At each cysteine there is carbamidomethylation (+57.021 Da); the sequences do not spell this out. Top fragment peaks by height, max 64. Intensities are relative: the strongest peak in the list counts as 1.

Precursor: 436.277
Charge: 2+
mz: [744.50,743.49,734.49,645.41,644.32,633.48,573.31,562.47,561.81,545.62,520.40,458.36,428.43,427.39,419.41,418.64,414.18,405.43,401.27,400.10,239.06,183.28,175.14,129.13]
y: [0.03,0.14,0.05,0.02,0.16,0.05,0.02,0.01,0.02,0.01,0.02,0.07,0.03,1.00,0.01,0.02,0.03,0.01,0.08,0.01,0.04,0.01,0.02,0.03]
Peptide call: KVADGLLR 99%
Modified residues: none
Chemical formula: C38H70N12O11
Bonds covered: 5 of 7
Neutral mass: 870.539 Da
Stretches of unproven order: A3-D4
Matched peaks: {"p-H2O²⁺": 427.39, "y6": 644.32, "y7": 743.49, "y3": 401.27, "y4": 458.36, "b4": 414.18, "y7 iso1": 744.50, "y1": 175.14, "y6 iso1": 645.41}

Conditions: Sample: Oryza sativa. Shotgun proteogenomics of undifferentiated cultured rice cells to build a proteome database that maps peptides to the rice genome and finds novel gene features. Tryptic digests were analysed unfractionated or after strong cation exchange or isoelectric focusing fractionation. The enzyme used for digestion was trypsin. Acquisition was done on LTQ Orbitrap. MS2 resolution: low (0.5 m/z tolerance).